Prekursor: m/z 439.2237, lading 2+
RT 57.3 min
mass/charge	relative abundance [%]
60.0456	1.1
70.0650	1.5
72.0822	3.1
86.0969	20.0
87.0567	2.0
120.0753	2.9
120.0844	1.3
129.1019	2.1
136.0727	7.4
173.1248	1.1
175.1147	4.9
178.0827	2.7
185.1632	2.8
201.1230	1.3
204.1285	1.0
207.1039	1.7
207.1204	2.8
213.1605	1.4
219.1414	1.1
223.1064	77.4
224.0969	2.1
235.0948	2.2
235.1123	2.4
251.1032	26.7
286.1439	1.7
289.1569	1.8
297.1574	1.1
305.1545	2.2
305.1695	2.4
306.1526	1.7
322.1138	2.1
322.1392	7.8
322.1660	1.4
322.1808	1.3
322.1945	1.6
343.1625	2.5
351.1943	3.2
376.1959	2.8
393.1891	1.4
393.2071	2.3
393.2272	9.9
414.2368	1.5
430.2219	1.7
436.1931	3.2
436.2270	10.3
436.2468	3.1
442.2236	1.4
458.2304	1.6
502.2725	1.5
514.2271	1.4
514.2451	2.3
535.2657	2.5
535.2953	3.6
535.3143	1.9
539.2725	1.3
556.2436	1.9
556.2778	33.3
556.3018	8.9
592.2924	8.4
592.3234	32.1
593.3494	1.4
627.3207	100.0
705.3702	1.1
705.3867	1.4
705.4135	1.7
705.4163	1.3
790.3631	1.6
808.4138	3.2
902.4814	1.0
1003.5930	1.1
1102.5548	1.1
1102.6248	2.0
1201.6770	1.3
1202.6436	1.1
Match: GDIGVFNR
Posterior probability: 0.99
Mods: none | Molecular formula: C38H60N12O12 | Explained intensity: 19% | Bonds covered: 6 of 7 | Protein: Polyphosphate:AMP phosphotransferase (Lreu_0015, A5VHG7) | Position in protein: 115-122
Ion assignments:
* 592.3234 = y5
* 86.0969 = imm(L/I)
* 436.2270 = y3
* 175.1147 = y1
* 535.2953 = y4
* 72.0822 = imm(V)
* 343.1625 = b4
* 87.0567 = imm(N)
* 289.1569 = y2
* 286.1439 = b3
* 705.4135 = y6
* 430.2219 = precursor-H2O^2
* 414.2368 = a5
* 442.2236 = b5

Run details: Conditions of this sample: organism: Lactobacillus reuteri; strain: ATCC 23272; material: cell pellet; time: 60 h growth; medium: MRS broth, anaerobic. Digestion: trypsin. Data acquired on TripleTOF 5600.